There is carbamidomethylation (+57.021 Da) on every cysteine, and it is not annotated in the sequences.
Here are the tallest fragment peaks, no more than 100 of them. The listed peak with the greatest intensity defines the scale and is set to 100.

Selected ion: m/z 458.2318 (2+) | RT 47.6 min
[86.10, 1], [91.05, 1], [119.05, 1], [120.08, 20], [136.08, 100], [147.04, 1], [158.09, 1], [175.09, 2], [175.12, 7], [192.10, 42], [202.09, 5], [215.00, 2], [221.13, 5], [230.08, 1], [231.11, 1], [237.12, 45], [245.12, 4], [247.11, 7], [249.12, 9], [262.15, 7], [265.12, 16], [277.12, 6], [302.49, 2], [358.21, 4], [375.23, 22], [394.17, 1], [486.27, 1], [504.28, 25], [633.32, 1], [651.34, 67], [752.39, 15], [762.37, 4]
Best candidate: YTFELSR 99%
Calculated mass: 914.4498 Da; Mass error: -0.8 ppm; Explained intensity: 85%; Backbone bonds with an ion: 6 of 6; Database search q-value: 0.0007; Order taken from the database: none
Peak annotations: 175.12: y1, 262.15: y2, 375.23: y3, 504.28: y4, 651.34: y5, 752.39: y6, 265.12: b2, 158.09: y1-NH3, 245.12: y2-NH3, 358.21: y3-NH3, 486.27: y4-H2O, 247.11: b2-H2O, 394.17: b3-H2O, 237.12: a2, 221.13: internal-TF-CO, 231.11: internal-TF-H2O, 249.12: internal-TF, 277.12: internal-FE, 86.10: immonium L/I, 120.08: immonium F, 136.08: immonium Y

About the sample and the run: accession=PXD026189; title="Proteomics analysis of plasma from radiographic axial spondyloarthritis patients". The sample was taken from Homo sapiens. Conditions of this sample: material: depleted plasma; time: baseline; treatment: none (pre-treatment); clinical group: axial spondyloarthritis, non-responder. The digest was prepared with trypsin. The data come from Q Exactive HF.